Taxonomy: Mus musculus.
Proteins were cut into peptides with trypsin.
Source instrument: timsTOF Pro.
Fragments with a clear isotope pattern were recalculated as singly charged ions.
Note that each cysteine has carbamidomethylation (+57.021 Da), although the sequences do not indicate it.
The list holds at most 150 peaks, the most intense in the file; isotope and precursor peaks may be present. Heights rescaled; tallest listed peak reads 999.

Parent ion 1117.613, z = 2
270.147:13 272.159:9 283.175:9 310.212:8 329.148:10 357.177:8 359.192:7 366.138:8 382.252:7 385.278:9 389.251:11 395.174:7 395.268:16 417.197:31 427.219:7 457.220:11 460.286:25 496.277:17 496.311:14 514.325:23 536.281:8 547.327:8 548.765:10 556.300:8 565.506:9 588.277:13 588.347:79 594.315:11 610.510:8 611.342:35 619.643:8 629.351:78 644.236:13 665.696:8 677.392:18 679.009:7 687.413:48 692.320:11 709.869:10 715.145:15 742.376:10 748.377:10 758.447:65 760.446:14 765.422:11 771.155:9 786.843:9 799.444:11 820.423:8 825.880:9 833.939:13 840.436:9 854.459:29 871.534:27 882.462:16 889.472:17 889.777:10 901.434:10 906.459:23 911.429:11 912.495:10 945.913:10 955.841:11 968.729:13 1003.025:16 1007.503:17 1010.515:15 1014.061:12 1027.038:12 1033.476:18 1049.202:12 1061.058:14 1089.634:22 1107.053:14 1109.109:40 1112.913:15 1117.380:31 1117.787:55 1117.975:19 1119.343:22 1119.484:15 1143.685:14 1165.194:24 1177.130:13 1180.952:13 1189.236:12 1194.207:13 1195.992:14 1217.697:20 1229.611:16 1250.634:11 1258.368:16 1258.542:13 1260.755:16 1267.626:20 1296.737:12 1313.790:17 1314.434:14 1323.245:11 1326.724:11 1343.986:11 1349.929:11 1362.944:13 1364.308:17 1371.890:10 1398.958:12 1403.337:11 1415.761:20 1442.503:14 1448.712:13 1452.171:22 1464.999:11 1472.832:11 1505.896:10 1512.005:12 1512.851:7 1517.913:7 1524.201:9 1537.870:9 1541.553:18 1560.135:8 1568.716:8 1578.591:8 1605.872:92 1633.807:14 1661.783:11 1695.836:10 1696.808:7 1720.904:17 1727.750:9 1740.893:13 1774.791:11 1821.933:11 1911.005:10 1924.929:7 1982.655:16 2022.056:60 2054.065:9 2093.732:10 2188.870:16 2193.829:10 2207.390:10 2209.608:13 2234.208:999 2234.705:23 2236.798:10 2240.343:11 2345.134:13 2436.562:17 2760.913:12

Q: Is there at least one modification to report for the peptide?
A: No, nothing to report.

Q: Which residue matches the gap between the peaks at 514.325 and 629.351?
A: The interval measures 115.026 and matches aspartate (D), residue mass 115.027.

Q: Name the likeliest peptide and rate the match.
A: LVSITDPYQQAFLAVQATLR
Estimated confidence: high, 99%

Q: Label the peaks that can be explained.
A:
389.251 → y3+
460.286 → y4+
588.347 → y5+
687.413 → y6+
758.447 → y7+
871.534 → y8+
1089.634 → y10+
1217.697 → y11+
1605.872 → y14+
1720.904 → y15+
1821.933 → y16+
2022.056 → y18+
1061.058 → y19++
514.325 → b5+
629.351 → b6+
889.472 → b8+
1003.025 → y18-NH3++
395.268 → b4-H2O+
496.311 → b5-H2O+
611.342 → b6-H2O+
1109.109 → parent-NH3++
2234.208 → parent+
417.197 → SITD internal
427.219 → ITDP internal
588.277 → PYQQA internal

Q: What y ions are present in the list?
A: y3, y4, y5, y6, y7, y8, y10, y11, y14, y15, y16, y18 and y19.

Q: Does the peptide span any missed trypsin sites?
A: Missed cleavages: none.